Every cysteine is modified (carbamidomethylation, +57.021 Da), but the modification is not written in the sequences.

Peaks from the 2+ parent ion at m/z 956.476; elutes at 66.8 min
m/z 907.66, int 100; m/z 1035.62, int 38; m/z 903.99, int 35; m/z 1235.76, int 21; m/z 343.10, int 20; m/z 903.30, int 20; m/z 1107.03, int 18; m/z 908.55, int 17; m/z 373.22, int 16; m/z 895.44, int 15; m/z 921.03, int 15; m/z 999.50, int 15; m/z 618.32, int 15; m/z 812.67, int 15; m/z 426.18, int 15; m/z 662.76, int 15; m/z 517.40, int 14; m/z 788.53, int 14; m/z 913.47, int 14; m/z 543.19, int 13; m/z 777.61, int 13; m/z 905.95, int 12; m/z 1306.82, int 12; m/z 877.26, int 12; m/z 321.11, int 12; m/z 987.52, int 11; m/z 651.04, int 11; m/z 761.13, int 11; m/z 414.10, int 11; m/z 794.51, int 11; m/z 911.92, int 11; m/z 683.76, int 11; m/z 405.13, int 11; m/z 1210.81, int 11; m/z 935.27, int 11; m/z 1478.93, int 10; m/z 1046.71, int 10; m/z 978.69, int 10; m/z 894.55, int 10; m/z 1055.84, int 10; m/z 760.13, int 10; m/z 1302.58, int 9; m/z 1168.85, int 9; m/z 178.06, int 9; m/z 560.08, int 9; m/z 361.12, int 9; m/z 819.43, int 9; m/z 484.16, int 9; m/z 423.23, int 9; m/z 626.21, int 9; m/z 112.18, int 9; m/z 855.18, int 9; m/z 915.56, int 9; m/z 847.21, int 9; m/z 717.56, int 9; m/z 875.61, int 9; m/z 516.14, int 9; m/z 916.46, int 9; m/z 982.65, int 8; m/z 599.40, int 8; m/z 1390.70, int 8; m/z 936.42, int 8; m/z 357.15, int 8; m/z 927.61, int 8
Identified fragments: 373.22 is y4, 907.66 is y9, 978.69 is y10 +A, 1035.62 is y11 +G, 1235.76 is y13 +EA, 618.32 is y13++, 1306.82 is y14 +A, 1478.93 is y16 +TA, 321.11 is b2 +CC, 903.99 is b18++, 987.52 is b10-H2O, 908.55 is y9 iso1
Putative peptide: CCLTAAEAGAPPARLPGLS
Probability: 99%
Modified residues: only the fixed ones
Elemental formula: C80H134N24O26S2
Share of listed intensity explained: 34%
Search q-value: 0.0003
Taxon: Methylorubrum extorquens
Order not fixed by the main ion series: T4-A5, E7-A8, P11-L15, P16-L18

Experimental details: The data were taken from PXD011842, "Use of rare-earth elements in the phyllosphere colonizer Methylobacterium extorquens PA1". Derived from Methylorubrum extorquens PA1. Conditions of this sample: strain: PA1; material: bacterial cells. The protease used was trypsin. The measurements used Orbitrap Fusion as the mass spectrometer and HCD for fragmentation. Fragment m/z values are accurate only to about 0.5.